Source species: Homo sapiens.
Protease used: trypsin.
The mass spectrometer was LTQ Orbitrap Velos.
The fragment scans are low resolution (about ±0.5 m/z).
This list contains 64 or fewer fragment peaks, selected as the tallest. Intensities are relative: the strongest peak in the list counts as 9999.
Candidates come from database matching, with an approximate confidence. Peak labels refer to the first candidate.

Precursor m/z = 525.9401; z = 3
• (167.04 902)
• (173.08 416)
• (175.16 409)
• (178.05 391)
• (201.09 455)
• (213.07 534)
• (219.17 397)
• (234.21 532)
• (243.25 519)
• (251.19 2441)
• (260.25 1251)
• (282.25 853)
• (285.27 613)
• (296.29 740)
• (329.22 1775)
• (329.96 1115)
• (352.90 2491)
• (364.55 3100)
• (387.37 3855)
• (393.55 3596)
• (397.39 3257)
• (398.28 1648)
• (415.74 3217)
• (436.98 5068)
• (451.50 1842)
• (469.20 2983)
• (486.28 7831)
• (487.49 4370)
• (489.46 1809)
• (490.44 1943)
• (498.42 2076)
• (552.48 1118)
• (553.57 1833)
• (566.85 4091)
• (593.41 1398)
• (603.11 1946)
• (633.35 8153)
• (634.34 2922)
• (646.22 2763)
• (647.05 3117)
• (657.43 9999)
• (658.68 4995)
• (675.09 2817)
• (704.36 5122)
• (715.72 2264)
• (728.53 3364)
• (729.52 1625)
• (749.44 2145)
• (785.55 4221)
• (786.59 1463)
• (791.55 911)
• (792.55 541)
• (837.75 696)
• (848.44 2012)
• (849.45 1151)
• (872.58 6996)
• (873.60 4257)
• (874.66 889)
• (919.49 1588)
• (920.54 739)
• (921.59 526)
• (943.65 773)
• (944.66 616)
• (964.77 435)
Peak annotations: [(260.25, "y2"), (397.39, "y3"), (657.43, "y5"), (329.22, "y5++"), (728.53, "y6"), (785.55, "y7"), (393.55, "y7++"), (872.58, "y8"), (436.98, "y8++"), (943.65, "y9"), (486.28, "b3"), (633.35, "b4"), (704.36, "b5"), (352.90, "b5++"), (791.55, "b6"), (848.44, "b7"), (919.49, "b8"), (715.72, "b12++"), (243.25, "y2-NH3"), (469.20, "b3-NH3"), (387.37, "b6-H2O++"), (415.74, "b7-H2O++"), (451.50, "b8-H2O++"), (364.55, "y10+++ or y6++"), (634.34, "b4 iso1"), (729.52, "y6 iso1"), (786.59, "y7 iso1"), (792.55, "b6 iso1"), (849.45, "b7 iso1"), (873.60, "y8 iso1"), (920.54, "b8 iso1")]
Interpretation: [Carbamidomethyl]-HYQFASGAFLHIK
Estimated probability: 70%
Alternative assignments: none of these - 30%
Measured neutral mass: 1574.798 Da